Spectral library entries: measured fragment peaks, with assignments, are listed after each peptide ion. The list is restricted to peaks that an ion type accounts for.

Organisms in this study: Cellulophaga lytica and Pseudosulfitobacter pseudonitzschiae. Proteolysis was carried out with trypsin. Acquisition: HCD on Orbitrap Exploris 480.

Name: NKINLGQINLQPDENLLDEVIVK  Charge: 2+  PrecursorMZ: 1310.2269
1383.749 | 1000 y12
1236.726 | 979 b11
1301.707 | 753 precursor-NH3 2+
129.103 | 634 y1-H2O
881.519 | 522 b8
583.360 | 425 b5
246.182 | 353 y2
768.439 | 340 b7
1219.697 | 334 b11-NH3
359.266 | 332 y3
587.375 | 288 y5
1108.655 | 274 b10
338.217 | 248 b3-H2O
243.145 | 246 b2
458.333 | 225 y4
995.558 | 218 b9
Reliability: firm

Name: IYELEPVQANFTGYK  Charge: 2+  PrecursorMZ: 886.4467
1124.573 | 1000 y10
406.198 | 398 b3
120.081 | 315 immonium F
277.155 | 265 b2
249.160 | 244 a2
136.076 | 232 immonium Y
129.102 | 214 y1-H2O
1253.625 | 184 y11
454.232 | 157 internal EPVQ
928.454 | 148 y8
535.238 | 143 internal YELE
800.386 | 134 y7
729.359 | 107 y6
519.276 | 94 b4
1366.703 | 93 y12
562.794 | 92 y10 2+
372.180 | 74 internal ELE
101.071 | 71 immonium Q
1495.767 | 71 y13
468.245 | 66 y4
1107.546 | 65 y10-NH3
147.113 | 65 y1
Reliability: good

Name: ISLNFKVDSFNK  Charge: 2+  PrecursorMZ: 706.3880
129.102 | 1000 y1-H2O
147.113 | 405 y1
120.081 | 397 immonium F
649.839 | 332 y11 2+
837.448 | 265 y7
1098.565 | 253 y9
984.513 | 244 y8
201.124 | 209 b2
709.355 | 207 y6
130.086 | 184 y1-NH3
606.324 | 179 y10 2+
549.783 | 168 y9 2+
495.256 | 165 y4
261.155 | 141 y2
173.129 | 133 a2
610.282 | 133 y5
1211.645 | 114 y10
1247.629 | 104 b11-H2O
1081.535 | 103 y9-NH3
Reliability: firm